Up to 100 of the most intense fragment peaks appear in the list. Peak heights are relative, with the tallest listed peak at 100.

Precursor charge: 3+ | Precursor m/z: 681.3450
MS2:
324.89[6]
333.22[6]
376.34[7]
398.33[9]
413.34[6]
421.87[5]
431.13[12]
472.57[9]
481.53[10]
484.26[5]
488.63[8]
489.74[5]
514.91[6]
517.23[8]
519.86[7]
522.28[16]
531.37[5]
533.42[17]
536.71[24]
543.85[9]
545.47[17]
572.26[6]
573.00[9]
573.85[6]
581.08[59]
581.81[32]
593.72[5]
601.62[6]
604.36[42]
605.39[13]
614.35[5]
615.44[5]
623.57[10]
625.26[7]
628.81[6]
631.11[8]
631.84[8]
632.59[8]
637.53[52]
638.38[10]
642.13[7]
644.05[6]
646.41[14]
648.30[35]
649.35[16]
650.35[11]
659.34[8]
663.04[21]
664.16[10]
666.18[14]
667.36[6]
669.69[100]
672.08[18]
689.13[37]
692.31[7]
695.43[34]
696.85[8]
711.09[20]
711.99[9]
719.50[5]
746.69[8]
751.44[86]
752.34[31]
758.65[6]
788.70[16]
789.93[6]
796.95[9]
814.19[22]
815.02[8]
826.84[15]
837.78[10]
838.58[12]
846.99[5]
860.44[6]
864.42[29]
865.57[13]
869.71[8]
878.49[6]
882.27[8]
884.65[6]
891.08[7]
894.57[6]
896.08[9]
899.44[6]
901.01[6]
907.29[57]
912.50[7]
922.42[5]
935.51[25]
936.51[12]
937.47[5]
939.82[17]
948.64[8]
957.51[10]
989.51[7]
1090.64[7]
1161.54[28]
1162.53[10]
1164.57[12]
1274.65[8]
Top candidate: QTGELHPDTQALFATVADK, probability 0.99
Mods: none
Monoisotopic mass: 2041.0116 Da
Precursor error: +0.8 ppm
Intensity explained: 44%
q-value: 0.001
Assignments: 333.22 (y3 +ADK), 533.42 (y5 +TV), 604.36 (y6 +A), 751.44 (y7 +F), 864.42 (y8 +L), 935.51 (y9 +A), 1164.57 (y11 +TQ), 689.13 (y13^2+ +PD), 814.19 (y15^2+ +LH), 907.29 (y17^2+ +GE), 957.51 (y18^2+ +T), 646.41 (b12^2+), 891.08 (b17^2+), 648.30 (b6-H2O), 860.44 (b8-H2O), 545.47 (b10-H2O^2+), 581.08 (b11-H2O^2+), 1274.65 (b12-NH3), 637.53 (b12-H2O^2+), 711.09 (b13-H2O^2+), 796.95 (b15-H2O^2+), 605.39 (y6 iso1), 752.34 (y7 iso1), 865.57 (y8 iso1), 936.51 (y9 iso1)

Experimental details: The study's record names Bathymodiolus thermophilus and Bathymodiolus azoricus. Peptides were produced with trypsin as the protease. Fragment m/z values are accurate only to about 0.5.